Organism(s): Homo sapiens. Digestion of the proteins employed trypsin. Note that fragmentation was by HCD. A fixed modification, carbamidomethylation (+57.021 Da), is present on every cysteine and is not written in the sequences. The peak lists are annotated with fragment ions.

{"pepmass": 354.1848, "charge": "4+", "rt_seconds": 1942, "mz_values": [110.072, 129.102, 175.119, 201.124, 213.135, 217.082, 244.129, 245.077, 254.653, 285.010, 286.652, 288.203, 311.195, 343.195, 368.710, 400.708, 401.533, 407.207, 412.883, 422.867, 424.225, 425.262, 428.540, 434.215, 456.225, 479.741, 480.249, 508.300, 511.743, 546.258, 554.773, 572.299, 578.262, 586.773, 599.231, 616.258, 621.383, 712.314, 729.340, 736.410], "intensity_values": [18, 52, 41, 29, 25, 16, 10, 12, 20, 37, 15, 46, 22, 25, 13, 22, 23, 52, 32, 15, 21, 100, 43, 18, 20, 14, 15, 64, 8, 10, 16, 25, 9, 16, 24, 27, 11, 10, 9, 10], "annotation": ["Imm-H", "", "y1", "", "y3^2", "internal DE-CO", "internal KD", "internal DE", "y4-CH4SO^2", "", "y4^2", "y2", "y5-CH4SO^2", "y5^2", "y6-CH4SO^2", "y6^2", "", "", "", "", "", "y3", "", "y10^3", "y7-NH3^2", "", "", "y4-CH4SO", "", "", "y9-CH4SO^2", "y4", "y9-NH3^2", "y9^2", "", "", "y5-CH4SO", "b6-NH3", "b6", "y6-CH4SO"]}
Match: IKDEQDLM[Oxidation]HIR
Match confidence: 99%
Other possibilities: n/a
Theoretical neutral mass: 1412.7082 Da
Matched intensity: 60%
Backbone bonds with an ion: 8 of 10
Source protein: NUAK family SNF1-like kinase 2 (NUAK2, Q9H093)
Location: 88-98